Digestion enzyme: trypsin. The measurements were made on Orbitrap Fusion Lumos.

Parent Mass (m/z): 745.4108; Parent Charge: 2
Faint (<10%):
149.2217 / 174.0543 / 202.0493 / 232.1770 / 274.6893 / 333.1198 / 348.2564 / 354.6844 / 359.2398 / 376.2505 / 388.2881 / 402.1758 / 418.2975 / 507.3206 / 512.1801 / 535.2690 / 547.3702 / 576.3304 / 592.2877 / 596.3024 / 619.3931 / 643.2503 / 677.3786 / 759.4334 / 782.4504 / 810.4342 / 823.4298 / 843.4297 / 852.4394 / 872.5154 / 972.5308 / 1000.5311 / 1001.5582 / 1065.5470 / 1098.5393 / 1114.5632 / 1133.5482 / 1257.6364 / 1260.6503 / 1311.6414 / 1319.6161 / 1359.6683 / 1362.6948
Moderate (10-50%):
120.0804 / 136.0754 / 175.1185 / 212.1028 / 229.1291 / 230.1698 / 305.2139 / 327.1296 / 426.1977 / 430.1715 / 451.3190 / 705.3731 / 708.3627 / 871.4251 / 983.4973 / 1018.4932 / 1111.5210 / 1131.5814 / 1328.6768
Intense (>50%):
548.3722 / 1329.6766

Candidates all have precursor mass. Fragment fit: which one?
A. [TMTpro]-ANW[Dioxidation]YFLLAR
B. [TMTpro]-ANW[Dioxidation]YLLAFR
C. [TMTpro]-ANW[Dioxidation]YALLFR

Best fit: A
b and y ions that find a matching peak: 11 for A, 8 for B and 8 for C.

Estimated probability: 0.90
Peak labels: 120.0804 is imm. F | 136.0754 is imm. Y | 175.1185 is y(1) | 229.1291 is y(2)-NH3 | 305.2139 is tag ion | 348.2564 is a(1) | 359.2398 is y(3) | 376.2505 is b(1) | 619.3931 is y(5) | 643.2503 is int. NW[Dioxidation]YF | 708.3627 is b(3) | 782.4504 is y(6) | 843.4297 is a(4) | 871.4251 is b(4) | 983.4973 is y(7)-NH3 | 1000.5311 is y(7) | 1018.4932 is b(5) | 1114.5632 is y(8) | 1131.5814 is b(6)